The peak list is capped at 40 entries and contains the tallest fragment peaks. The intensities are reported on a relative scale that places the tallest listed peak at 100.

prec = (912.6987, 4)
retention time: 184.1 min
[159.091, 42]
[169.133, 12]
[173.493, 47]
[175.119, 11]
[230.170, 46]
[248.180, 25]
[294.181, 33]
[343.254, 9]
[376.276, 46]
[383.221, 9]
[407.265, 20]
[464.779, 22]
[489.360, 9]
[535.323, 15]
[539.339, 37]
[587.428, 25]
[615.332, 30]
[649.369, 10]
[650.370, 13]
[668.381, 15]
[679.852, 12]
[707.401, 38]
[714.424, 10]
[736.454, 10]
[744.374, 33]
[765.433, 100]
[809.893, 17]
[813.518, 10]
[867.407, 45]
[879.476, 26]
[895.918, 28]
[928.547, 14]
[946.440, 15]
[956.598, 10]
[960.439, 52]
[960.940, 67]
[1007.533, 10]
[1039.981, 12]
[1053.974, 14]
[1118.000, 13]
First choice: (tmt)-K(tmt)PEDWDEEMDGEWEPPVIQNPEYK(tmt)
Certainty: confident
Calculated mass: 3646.7746 Da
Mass error: -2.4 ppm
Share of listed intensity explained: 82%
Taxon: Sus scrofa
Precursor neutral mass: 3646.766 Da
What each peak is: y4+ at 765.433, b12++ isotope at 960.940, b12++ at 960.439, y1+ at 376.276, cleaved tag at 230.170, b10++ at 867.407, imm(W) at 159.091, y10++ at 707.401, y2+ at 539.339, b8++ at 744.374, internal PPV at 294.181, b6++ at 615.332, b11++ at 895.918, y5+ at 879.476, b1+ at 587.428, b4++ at 464.779, b3++ at 407.265, b9++ at 809.893, y3+ at 668.381, internal PPVIQ at 535.323, b4+ at 928.547, b14++ at 1118.000, y3-H2O+ at 650.370, b7++ at 679.852, b3+ at 813.518, internal PPVIQN at 649.369, y6+ at 1007.533, y4++ at 383.221

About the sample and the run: The sample under study is from Sus scrofa domesticus. Experimental condition: strain: Large White; material: myocardial tissue. Digestion protease: trypsin. Note that the data were acquired on Orbitrap Fusion with HCD fragmentation.